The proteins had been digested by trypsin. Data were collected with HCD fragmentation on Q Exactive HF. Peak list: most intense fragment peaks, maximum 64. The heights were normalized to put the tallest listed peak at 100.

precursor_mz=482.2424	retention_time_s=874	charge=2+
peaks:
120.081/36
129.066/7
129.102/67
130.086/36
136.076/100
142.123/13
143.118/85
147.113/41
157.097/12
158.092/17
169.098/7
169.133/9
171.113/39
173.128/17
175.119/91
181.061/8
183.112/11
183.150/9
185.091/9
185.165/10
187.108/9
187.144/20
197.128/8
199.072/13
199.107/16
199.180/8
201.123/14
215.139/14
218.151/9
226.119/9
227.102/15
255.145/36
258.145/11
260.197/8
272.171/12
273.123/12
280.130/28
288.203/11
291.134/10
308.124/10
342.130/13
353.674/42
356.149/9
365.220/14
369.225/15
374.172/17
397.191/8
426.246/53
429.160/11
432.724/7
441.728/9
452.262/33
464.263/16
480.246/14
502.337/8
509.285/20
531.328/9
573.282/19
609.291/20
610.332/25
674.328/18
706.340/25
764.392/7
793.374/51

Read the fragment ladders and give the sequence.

Neutral mass 962.470 Da (precursor m/z 482.2424, 2+).

For the y series, read from the C-terminus and start from water plus a proton (19.018):
y1 147.113: +128.095 = K
y2 218.151: +71.038 = A
y3 365.220: +147.069 = F
y4 480.246: +115.026 = D
y5 609.291: +129.045 = E
y6 706.340: +97.049 = P
y7 793.374: +87.034 = S
Final y -> MH+: 170.10 = a gap that may be A + V, or G + L/I (this step gives no order)

b fragments, read from the N-terminus, starting with one proton (1.007):
b2 171.113: +170.106 = a gap that may be A + V, or G + L/I (this step gives no order)
b3 258.145: +87.032 = S

The steps fix [gap 170.106]SPEDFAK, where a mass stands for residues that they leave open.

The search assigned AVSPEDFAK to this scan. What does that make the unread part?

AV weighs 170.106, for the gap of 170.106.
Calculated mass 962.471 Da; observed 962.470 Da.

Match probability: 99%
Peaks accounted for: 143.118 (a2), 129.102 (y1-H2O), 793.374 (y7), 353.674 (y6^2+), 147.113 (y1), 171.113 (b2), 120.081 (imm F), 130.086 (y1-NH3), 706.340 (y6), 609.291 (y5), 480.246 (y4), 365.220 (y3), 201.123 (y2-NH3), 342.130 (internal PED), 258.145 (b3), 429.160 (internal SPED), 218.151 (y2), 397.191 (y7^2+)